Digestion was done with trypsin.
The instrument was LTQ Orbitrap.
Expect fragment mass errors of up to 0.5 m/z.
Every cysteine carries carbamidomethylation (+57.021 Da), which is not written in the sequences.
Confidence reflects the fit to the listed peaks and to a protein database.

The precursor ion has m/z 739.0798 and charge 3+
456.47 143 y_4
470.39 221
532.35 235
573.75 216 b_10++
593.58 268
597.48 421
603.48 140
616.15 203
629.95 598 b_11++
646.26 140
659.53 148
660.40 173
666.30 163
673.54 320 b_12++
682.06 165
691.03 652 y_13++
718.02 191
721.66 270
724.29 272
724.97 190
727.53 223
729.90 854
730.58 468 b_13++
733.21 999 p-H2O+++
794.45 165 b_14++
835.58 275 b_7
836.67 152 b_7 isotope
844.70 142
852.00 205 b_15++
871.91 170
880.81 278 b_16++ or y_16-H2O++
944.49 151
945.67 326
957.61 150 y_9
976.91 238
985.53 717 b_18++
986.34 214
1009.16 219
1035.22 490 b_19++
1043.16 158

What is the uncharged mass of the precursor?
2214.218 Da, the result of (m/z minus 1.00728) times 3.

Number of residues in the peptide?
Residue count: 20.

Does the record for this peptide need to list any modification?
None.

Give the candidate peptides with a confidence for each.
LPNLHFIPVNISNQDGPIVK (confidence 99%)

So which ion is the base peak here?
The signal at m/z 733.21 is annotated p-H2O+++: the whole peptide after loss of water.

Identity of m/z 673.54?
The ion b_12++ gives the peak at m/z 673.54; it corresponds to the first 12 residues (LPNLHFIPVNIS), charge 2+.